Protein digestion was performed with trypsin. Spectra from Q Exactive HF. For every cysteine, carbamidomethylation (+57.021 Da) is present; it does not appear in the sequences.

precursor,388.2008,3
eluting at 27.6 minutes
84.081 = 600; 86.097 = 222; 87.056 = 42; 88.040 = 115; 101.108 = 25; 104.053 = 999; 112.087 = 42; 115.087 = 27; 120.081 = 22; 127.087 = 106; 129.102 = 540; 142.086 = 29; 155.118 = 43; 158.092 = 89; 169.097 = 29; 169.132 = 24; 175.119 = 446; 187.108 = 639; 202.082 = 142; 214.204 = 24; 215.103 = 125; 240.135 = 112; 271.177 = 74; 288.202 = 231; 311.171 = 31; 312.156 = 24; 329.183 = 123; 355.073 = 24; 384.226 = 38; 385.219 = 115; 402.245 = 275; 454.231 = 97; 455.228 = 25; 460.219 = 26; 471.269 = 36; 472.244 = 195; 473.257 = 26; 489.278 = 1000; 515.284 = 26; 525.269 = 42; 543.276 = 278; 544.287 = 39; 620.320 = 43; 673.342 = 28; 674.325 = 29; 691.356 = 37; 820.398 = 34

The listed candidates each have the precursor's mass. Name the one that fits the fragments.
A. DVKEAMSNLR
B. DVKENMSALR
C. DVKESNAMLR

It's A: DVKEAMSNLR.

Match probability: 0.99
Assignments:
84.081  immonium K-17
86.097  immonium L/I
87.056  immonium N
88.040  a1
101.108  immonium K
104.053  immonium M
112.087  immonium R-17
158.092  y1-17
175.119  y1
187.108  a2
202.082  internal-SN
215.103  b2
271.177  y2-17
288.202  y2
311.171  internal-KEA-18
329.183  internal-KEA
385.219  y3-17
402.245  y3
454.231  b4-18
460.219  internal-KEAM
471.269  y4-18
472.244  b4
489.278  y4
515.284  y9-18(2+)
525.269  b5-18
543.276  b5
620.320  y5
673.342  y6-18
674.325  b6
691.356  y6
820.398  y7